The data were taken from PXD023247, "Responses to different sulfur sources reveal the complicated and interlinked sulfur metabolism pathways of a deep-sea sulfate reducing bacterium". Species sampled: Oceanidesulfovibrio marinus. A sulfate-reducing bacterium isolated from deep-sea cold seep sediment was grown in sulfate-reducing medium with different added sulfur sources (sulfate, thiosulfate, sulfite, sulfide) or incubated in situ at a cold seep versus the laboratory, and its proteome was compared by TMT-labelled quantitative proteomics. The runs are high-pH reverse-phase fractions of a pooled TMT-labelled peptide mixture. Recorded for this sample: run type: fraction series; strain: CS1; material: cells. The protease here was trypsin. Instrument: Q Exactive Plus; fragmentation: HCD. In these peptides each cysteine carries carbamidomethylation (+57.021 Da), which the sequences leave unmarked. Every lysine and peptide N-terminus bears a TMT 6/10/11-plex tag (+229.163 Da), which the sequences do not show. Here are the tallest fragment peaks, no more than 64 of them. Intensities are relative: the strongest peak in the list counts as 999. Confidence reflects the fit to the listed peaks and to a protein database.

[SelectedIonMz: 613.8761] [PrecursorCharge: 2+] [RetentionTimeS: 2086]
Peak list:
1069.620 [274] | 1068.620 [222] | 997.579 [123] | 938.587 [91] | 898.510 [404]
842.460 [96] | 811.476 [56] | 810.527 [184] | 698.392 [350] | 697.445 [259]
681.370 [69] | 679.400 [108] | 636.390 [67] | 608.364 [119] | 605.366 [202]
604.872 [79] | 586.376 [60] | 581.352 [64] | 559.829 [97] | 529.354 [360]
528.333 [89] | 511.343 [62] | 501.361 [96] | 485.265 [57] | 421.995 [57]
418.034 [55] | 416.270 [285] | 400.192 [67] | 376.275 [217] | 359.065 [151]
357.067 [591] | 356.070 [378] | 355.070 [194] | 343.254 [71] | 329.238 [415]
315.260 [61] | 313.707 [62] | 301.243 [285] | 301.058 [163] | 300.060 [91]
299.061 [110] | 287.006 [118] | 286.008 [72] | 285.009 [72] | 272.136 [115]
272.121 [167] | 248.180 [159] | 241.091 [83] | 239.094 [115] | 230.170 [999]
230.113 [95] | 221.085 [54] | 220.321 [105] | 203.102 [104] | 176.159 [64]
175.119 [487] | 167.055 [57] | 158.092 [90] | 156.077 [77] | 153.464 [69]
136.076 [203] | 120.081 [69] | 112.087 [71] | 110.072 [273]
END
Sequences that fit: {"VSLPALQNR": "99%"}
PTMs: only the fixed ones | Theoretical neutral mass: 1225.7346 Da | Intensity explained: 48% | Cleavages seen: 7 of 8 | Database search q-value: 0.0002 | Observed mass: 1225.738 Da | Residues the ladder does not order: P4-A5
Fragment annotation: y1 at 175.119, y6 at 698.392, y7 at 811.476, y8 at 898.510, b1 at 329.238, b2 at 416.270, b3 at 529.354, b5 at 697.445, b6 at 810.527, b7 at 938.587, y1-17 at 158.092, y2-17 at 272.136, y3-17 at 400.192, y6-17 at 681.370, b3-18 at 511.343, a1 at 301.243, a3 at 501.361, parent-18^2 at 604.872, parent-17^2 at 605.366, immonium R-17 at 112.087, whole tag at 230.170